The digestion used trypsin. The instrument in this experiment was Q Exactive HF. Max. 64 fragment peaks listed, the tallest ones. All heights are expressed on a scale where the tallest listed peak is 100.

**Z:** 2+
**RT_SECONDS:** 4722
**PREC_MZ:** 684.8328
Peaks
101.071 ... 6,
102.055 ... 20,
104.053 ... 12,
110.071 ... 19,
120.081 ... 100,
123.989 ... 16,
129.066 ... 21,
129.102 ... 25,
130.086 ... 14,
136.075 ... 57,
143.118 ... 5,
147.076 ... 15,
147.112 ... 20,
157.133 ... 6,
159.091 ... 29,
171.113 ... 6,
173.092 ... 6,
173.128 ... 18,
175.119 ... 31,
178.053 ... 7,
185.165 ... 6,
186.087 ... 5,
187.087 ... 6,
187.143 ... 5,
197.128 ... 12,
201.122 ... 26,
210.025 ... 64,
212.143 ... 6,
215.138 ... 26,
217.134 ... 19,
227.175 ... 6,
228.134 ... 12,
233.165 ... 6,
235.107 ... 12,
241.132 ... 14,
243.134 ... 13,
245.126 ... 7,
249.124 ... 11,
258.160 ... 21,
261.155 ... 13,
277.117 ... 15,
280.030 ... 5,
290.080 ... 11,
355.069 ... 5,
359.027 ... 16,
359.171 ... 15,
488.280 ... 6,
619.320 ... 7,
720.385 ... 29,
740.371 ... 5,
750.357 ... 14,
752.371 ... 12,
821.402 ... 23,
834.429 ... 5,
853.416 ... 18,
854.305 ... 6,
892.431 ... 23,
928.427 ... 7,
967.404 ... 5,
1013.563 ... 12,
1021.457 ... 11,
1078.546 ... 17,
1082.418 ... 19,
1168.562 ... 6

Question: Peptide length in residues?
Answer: Length: 13 residues.

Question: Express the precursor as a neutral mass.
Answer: The m/z less the proton mass (1.00728), all multiplied by 2, is 1367.651 Da.

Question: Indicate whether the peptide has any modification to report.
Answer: No, none to report.

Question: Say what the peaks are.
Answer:
y1 +K: 147.112
y3 +GG: 261.155
y5 +NL: 488.280
y8 +AMM: 821.402
y9 +A: 892.431
y11 +FE: 1168.562
b2 +LS: 201.122
b6: 619.320
b7 +M: 750.357
y1-18: 129.102
y1-17: 130.086
a2: 173.128
internal-LGG: 228.134
internal-MNL: 359.171
E immonium: 102.055
M immonium: 104.053
F immonium: 120.081

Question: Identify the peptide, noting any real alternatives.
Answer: {"LSFEAAMMNLGGK": "90%"}

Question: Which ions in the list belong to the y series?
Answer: y1, y3, y5, y8, y9 and y11.

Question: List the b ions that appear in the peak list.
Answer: b2, b6 and b7.

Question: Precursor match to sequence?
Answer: Since the calculated m/z is 684.8361, the error works out to -4.9 ppm.